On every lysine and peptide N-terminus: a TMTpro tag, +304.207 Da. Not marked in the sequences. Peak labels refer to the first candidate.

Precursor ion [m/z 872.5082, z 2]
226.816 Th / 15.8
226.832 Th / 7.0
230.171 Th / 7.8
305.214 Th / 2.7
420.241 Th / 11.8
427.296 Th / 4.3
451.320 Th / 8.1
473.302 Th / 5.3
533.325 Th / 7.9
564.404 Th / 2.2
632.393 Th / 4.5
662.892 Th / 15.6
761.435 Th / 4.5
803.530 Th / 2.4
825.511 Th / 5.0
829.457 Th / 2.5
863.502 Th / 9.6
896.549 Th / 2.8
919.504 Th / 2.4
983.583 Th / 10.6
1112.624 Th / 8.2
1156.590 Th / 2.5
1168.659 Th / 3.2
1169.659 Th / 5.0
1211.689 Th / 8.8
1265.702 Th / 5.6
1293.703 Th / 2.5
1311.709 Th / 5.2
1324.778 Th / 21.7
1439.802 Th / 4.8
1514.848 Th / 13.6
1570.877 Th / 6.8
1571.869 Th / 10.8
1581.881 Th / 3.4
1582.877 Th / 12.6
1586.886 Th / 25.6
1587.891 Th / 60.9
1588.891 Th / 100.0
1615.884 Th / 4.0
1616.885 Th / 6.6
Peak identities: no assignments
Likeliest peptide: unknown

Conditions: The digesting enzyme was trypsin. Data acquired on Orbitrap Fusion Lumos.